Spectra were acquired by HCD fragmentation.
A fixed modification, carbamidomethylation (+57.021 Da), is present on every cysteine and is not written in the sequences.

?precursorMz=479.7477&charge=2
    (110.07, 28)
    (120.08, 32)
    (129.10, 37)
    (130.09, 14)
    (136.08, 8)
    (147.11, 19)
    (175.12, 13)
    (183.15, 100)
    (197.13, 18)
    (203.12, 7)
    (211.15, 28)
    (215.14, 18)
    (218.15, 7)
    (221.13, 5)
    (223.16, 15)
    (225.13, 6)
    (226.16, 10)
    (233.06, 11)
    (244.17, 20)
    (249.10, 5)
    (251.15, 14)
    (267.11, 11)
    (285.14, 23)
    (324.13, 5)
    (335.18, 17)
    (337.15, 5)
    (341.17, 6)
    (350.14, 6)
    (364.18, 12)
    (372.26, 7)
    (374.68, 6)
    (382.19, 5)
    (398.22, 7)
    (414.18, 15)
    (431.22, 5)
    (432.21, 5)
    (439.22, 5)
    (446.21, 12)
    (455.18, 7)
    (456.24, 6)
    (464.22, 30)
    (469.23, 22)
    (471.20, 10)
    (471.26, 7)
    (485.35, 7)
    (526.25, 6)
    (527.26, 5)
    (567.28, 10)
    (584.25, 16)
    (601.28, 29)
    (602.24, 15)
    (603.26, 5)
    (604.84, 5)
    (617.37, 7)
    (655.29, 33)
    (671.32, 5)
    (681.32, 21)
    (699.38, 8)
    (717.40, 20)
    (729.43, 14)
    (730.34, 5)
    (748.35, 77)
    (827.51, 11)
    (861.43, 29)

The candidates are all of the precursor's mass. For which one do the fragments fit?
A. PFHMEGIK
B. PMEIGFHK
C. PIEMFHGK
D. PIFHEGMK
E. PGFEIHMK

Best fit: D

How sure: 99%
Peak annotations:
a2: 183.15
y6: 748.35
y1-H2O: 129.10
imm(F): 120.08
y4: 464.22
y5: 601.28
y7: 861.43
imm(H): 110.07
b2: 211.15
internal FH: 285.14
y1: 147.11
y3: 335.18
y5-NH3: 584.25
internal FHE: 414.18
y1-NH3: 130.09
y4-H2O: 446.21
internal HE: 267.11
internal HEGM: 455.18
internal IFH: 398.22
b6 2+: 341.17
y6 2+: 374.68
internal IFHE: 527.26
internal HE-H2O: 249.10
internal HEG: 324.13
y7 2+: 431.22
y6-H2O: 730.34